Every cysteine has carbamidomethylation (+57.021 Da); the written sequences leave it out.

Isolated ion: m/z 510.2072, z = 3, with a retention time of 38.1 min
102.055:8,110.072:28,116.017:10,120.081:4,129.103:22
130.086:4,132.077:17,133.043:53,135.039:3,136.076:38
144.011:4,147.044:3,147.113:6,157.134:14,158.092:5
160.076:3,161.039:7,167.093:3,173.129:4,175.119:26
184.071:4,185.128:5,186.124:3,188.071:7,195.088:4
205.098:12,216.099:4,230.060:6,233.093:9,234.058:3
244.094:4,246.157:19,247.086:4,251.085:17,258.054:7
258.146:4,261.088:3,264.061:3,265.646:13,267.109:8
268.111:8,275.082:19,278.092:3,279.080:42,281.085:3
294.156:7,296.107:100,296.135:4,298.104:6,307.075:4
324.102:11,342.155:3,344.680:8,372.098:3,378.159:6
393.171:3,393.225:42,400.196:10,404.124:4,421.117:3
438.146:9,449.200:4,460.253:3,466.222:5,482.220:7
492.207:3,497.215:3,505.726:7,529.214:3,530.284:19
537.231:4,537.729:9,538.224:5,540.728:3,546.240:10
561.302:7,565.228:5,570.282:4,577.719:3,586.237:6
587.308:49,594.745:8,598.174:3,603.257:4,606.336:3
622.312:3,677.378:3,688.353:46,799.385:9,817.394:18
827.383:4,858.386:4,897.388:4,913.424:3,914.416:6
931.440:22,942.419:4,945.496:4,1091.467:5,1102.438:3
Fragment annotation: a2 (296.107), a1 (133.043), y5 (587.308), y6 (688.353), y3 (393.225), imm Y (136.076), imm H (110.072), y1 (175.119), y8 (931.440), y4 (530.284), internal NC (275.082), y2 (246.157), y7 (817.394), y4++ (265.646), b2 (324.102), y9++ (546.240), y7-H2O++ (400.196), y9-NH3++ (537.729), b3 (438.146), y7-H2O (799.385), y10-NH3++ (594.745), y6++ (344.680), imm E (102.055), y5++ (294.156), y8-NH3 (914.416), y8++ (466.222), y9 (1091.467), y1-NH3 (158.092), internal CNE (404.124), internal NE-CO (216.099), y10++ (603.257), internal GH (195.088), internal NE (244.094), imm F (120.081), internal TGH (296.135), internal NC-CO (247.086), y5-NH3 (570.282), y9-H2O++ (537.231), internal GHF (342.155), y8-H2O (913.424), b3-NH3 (421.117), b4 (598.174), internal GH-CO (167.093)
Likeliest peptide: CYNCNETGHFAR
Confidence: 99%
PTMs: only the fixed ones; Chemical formula: C62H89N21O21S2; Mass error: +0.9 ppm; Explained intensity: 65%; Backbone bonds with an ion: 10 of 11; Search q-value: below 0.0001; From protein: CCHC-type domain-containing protein (DPMN_179132, A0A9D4EBU8); Location: 130-141; Neutral mass: 1527.600 Da

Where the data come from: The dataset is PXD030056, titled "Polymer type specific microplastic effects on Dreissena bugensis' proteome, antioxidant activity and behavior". The sample under study is from Dreissena rostriformis bugensis. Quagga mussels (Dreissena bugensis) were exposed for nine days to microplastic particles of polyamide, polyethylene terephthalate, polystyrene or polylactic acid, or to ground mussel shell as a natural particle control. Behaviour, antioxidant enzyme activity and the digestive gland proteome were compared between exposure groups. Enzyme: trypsin. The spectra were recorded on Q Exactive HF-X.